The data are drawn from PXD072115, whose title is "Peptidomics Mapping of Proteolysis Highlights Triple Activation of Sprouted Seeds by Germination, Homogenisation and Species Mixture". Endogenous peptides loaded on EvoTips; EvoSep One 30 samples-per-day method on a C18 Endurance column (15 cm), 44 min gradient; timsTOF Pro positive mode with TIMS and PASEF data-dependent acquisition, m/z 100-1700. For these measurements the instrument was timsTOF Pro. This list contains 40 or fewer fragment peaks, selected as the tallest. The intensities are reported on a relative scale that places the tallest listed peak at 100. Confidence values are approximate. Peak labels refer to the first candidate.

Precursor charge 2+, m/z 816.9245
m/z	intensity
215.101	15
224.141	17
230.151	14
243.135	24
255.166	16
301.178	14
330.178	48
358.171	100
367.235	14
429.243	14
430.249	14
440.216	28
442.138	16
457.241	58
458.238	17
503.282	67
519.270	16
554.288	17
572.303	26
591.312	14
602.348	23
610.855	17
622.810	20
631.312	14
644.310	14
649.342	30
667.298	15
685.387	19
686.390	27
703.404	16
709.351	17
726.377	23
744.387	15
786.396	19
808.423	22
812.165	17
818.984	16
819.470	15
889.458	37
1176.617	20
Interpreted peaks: b(4) at 358.171, y(5) at 503.282, b(5) at 457.241, a(4) at 330.178, y(9) at 889.458, b(14)-18(2+) at 649.342, b(5)-17 at 440.216, y(6) at 602.348, b(8)-18 at 726.377, prec-17(2+) at 808.423, y(12) at 1176.617, y(7)-18 at 685.387, y(7) at 703.404, b(8) at 744.387, b(7) at 631.312, a(5) at 429.243
Peptide: GSNVVSSIGETVGKLGE
Match probability: 90%
Modified residues: none
Formula: C68H117N19O27
Calculated monoisotopic mass: 1631.8366 Da
Intensity explained: 57%
Backbone bonds with an ion: 7 of 16
Species: Cicer arietinum
Peptide ends: one end was not made by the enzyme
Order not fixed by the main ion series: G1-V4, G9-E10, G13-E17